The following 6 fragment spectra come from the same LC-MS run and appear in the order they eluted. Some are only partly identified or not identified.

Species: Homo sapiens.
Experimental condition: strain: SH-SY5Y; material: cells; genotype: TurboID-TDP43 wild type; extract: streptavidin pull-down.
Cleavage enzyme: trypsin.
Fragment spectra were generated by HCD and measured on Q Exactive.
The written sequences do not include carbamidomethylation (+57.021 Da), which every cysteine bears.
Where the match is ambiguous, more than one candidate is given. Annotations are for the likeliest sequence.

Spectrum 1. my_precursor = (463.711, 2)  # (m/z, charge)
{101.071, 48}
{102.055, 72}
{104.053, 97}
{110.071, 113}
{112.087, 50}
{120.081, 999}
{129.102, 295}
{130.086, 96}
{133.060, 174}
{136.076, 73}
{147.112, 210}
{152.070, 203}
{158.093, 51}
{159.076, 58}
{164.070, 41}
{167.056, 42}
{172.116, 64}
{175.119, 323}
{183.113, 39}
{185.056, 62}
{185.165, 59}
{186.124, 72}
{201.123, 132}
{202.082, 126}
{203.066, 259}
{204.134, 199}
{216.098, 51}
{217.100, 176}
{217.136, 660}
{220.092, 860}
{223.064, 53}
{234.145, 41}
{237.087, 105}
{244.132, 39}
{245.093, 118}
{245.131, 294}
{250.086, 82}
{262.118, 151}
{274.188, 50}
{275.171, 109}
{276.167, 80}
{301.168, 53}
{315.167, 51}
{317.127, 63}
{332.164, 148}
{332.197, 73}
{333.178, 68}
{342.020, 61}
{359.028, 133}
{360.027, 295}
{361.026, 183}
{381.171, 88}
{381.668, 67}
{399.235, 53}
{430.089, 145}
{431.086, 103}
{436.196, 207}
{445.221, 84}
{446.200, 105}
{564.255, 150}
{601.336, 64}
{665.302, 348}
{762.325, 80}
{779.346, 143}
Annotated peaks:
* 175.119 = y1 +R
* 276.167 = y2 +T
* 436.196 = y3 +C
* 564.255 = y4 +Q
* 665.302 = y5 +T
* 779.346 = y6 +N
* 262.118 = b2 +FN
* 158.093 = y1-NH3
* 762.325 = y6-NH3
* 381.171 = y6-H2O 2+
* 245.093 = b2-NH3
* 101.071 = imm(Q)
* 112.087 = imm(R-NH3)
* 120.081 = imm(F)
Match: FNTQCTR
Confidence: very strong
Cleavages seen: 6 of 6
Protein match: Zinc finger CCCH domain-containing protein 14 (ZC3H14, Q6PJT7)

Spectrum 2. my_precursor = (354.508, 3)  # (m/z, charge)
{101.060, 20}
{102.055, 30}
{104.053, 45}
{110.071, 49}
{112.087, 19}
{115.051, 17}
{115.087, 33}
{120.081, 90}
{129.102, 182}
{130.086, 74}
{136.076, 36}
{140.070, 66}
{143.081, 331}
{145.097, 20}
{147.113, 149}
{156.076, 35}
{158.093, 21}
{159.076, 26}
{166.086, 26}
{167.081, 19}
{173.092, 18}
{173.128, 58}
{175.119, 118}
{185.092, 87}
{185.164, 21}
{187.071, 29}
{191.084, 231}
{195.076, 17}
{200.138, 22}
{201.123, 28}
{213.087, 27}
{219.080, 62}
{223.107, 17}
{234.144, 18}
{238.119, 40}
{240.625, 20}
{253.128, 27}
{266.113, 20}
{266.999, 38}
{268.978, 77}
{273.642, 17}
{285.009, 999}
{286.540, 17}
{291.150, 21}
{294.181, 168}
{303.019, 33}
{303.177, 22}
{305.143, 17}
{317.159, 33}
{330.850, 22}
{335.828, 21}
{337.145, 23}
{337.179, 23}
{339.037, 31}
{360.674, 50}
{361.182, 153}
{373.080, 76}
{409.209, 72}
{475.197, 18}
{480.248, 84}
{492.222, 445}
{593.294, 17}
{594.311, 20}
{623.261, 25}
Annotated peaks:
* 156.076 = y1 +H
* 253.128 = y2 +P
* 273.642 = y5 2+ +GHV
* 317.159 = y6 2+ +S
* 360.674 = y7 2+ +S
* 110.071 = imm(H)
Match: NNISSGHVPH
Confidence: weak

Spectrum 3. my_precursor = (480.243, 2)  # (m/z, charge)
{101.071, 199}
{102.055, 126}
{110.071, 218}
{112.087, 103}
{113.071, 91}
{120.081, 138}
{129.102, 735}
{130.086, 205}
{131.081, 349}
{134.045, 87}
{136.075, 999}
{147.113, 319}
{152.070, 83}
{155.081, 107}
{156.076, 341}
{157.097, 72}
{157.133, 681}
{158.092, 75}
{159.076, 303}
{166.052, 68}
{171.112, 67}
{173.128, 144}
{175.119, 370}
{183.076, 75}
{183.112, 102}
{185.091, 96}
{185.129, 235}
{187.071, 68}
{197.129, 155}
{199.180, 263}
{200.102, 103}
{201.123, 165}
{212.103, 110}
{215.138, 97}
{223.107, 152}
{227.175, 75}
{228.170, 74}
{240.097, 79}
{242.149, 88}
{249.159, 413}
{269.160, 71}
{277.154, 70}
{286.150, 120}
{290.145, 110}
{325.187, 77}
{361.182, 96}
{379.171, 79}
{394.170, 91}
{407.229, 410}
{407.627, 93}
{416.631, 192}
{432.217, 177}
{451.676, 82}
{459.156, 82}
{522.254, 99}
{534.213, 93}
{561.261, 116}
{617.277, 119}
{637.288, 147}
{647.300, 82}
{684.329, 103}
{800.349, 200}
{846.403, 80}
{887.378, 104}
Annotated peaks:
* 175.119 = y1 +R
* 290.145 = y2 +D
* 534.213 = y4 +ED
* 647.300 = y5 +I
* 846.403 = y7 +AQ
* 185.129 = b2 +LA
* 158.092 = y1-NH3
* 379.171 = y6-H2O 2+
* 157.133 = a2
* 101.071 = imm(Q)
* 102.055 = imm(E)
* 112.087 = imm(R-NH3)
Match: LAQIEDDR
Confidence: strong
Cleavages seen: 6 of 7
Protein match: Structural maintenance of chromosomes flexible hinge domain-containing protein 1 (SMCHD1, A6NHR9)

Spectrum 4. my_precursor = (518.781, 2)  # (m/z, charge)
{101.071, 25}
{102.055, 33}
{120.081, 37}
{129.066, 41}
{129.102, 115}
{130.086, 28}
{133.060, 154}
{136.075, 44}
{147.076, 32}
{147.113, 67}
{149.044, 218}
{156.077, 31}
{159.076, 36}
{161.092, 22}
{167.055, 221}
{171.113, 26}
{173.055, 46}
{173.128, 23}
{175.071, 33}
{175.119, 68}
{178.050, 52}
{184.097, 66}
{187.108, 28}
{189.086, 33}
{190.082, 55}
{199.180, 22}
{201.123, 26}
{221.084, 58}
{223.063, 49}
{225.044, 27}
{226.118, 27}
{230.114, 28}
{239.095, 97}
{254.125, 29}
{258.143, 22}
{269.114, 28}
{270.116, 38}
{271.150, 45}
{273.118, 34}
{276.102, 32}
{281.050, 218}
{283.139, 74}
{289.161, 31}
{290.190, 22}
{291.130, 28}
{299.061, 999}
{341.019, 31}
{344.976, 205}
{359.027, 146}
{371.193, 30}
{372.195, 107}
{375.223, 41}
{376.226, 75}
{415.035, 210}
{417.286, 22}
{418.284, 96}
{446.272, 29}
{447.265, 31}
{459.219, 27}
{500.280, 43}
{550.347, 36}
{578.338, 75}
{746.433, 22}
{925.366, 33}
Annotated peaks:
* 133.060 = y1 +N
* 291.130 = y3 +GT
* 459.219 = y5 +PA
* 271.150 = b2 +NR
* 578.338 = b5 +PPL
* 746.433 = b7 +PA
* 273.118 = y3-H2O
* 254.125 = b2-NH3
* 550.347 = a5
Match: NRPPLPAGTN
Confidence: weak

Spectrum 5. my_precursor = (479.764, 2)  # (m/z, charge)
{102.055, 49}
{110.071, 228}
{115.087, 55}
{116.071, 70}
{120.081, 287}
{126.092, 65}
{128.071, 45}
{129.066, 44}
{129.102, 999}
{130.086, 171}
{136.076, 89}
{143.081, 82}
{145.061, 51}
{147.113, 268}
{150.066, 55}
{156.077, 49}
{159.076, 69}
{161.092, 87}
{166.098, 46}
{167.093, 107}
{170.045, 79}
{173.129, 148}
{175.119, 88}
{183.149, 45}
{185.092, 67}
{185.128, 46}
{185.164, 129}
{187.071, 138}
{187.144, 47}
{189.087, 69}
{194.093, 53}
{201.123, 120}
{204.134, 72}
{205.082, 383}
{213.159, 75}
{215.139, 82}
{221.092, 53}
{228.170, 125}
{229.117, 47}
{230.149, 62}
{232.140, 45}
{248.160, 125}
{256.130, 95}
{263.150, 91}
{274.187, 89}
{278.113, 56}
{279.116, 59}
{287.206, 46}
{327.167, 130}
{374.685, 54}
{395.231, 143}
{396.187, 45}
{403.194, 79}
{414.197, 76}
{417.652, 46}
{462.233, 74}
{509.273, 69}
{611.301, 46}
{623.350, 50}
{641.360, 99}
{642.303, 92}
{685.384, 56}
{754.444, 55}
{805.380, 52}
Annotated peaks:
* 205.082 = y2 +DA
* 228.170 = b2 +VK
* 641.360 = b7
* 754.444 = b8 +I
* 187.071 = y2-H2O
* 395.231 = b4-NH3
* 623.350 = b7-H2O
Match: VKPSAASIDA
Confidence: weak

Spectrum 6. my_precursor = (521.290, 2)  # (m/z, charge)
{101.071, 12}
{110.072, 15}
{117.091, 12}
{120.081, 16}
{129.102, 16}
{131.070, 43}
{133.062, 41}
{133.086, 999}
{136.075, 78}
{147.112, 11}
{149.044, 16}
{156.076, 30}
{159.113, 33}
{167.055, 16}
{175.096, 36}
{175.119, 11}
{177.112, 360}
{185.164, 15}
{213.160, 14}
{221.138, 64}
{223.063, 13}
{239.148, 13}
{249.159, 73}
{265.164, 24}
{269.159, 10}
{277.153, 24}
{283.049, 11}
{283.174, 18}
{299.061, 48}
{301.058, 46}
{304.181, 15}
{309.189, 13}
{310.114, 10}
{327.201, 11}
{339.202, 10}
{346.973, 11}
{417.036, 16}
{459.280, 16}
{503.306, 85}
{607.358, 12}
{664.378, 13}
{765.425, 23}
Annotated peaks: none made
Match: none found